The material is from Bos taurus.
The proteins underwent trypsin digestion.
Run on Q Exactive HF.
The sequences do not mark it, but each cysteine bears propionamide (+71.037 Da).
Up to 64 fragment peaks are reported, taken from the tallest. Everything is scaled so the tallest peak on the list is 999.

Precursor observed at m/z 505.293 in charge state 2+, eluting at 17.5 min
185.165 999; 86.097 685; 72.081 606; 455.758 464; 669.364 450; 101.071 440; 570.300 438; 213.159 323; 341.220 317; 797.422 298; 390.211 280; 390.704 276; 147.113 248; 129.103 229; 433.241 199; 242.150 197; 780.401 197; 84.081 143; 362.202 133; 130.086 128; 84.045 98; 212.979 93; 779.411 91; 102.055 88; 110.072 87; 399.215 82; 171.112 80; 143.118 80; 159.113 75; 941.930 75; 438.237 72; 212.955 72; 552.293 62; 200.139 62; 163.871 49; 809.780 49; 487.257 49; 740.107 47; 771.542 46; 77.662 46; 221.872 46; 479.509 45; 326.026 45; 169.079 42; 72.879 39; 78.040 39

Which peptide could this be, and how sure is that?
VLQVHAGSAK, near certain

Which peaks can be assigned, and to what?
72.081 imm(V); 84.045 imm(Q-NH3); 84.081 imm(K-NH3); 86.097 imm(L/I); 101.071 imm(Q); 110.072 imm(H); 129.103 y1-H2O; 130.086 y1-NH3; 147.113 y1; 185.165 a2; 200.139 y2-H2O; 213.159 b2; 242.150 int. LQ; 341.220 b3; 362.202 y4; 390.211 y8-H2O^2; 390.704 y8-NH3^2; 399.215 y8^2; 433.241 y5; 455.758 y9^2; 552.293 y6-H2O; 570.300 y6; 669.364 y7; 779.411 y8-H2O; 780.401 y8-NH3; 797.422 y8

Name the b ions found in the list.
b2 and b3.

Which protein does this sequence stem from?
Peroxisomal 2,4-dienoyl-CoA reductase [(3E)-enoyl-CoA-producing] (DECR2, Q3ZBW6), residues 173 to 182.

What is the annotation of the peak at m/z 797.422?
The ion observed at m/z 797.422 is y8. It represents the last 8 residues (QVHAGSAK), charge 1+.

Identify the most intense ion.
mz=185.165; ion=a2; description=the first 2 residues (VL), charge 1+, minus CO